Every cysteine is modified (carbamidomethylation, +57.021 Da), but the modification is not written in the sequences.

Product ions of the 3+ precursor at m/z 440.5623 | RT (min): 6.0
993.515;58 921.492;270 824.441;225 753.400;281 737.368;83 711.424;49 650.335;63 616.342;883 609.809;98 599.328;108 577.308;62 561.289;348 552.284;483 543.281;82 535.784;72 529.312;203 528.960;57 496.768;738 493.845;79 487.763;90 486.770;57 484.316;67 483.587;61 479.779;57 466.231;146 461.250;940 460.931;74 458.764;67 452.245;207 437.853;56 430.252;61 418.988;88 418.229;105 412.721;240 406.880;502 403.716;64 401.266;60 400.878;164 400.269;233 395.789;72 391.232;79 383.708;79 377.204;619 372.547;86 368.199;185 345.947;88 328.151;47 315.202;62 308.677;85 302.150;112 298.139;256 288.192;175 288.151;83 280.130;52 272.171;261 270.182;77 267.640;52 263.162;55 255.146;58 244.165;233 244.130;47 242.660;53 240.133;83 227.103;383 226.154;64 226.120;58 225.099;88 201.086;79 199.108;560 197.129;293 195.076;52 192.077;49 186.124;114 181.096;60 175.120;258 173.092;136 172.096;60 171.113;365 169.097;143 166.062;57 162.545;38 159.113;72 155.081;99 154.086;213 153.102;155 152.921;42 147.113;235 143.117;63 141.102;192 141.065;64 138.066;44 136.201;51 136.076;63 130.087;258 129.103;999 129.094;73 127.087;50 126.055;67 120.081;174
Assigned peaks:
461.250  y8^2+
616.342  y5
496.768  y9^2+
377.204  y6^2+
199.108  b2
406.880  y11^3+
552.284  y10-18^2+
227.103  internal PE
171.113  a2
561.289  y10^2+
753.400  y6
921.492  y8
272.171  y2
175.120  y1
298.139  internal PEA
412.721  y7^2+
400.269  y3
824.441  y7
452.245  y8-18^2+
529.312  y4
141.102  internal AP-28
368.199  y6-18^2+
466.231  internal PEAPA
169.097  internal AP
173.092  internal EA-28
609.809  y11^2+
487.763  y9-18^2+
225.099  internal HS
308.677  y5^2+
240.133  internal APA
201.086  internal EA
226.154  internal KP
403.716  y7-18^2+
181.096  b2-18
255.146  y2-17
280.130  internal PEA-18
328.151  b3
Interpretation: TPEAPAHSEKPR - firm
Modifications: none
Formula: C56H90N18O19
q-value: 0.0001
Source protein: SPATS2-like protein (SPATS2L, Q9NUQ6)
Protein positions: 498-509
Taxon: Homo sapiens

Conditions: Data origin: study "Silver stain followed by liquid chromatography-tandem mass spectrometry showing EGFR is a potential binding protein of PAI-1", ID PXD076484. Sample organism: Homo sapiens. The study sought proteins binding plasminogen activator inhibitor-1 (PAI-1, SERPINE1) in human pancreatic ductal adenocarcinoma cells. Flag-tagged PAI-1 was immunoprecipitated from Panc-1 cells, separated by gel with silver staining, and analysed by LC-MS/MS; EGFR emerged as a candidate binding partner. Experimental condition: strain: Panc-1; material: pancreatic ductal adenocarcinoma cells; treatment: pull-down with bait Flag-PAI-1; extract: anti-Flag immunoprecipitate. The protease here was trypsin. For these measurements the instrument was Q Exactive Plus and fragmentation was done by HCD.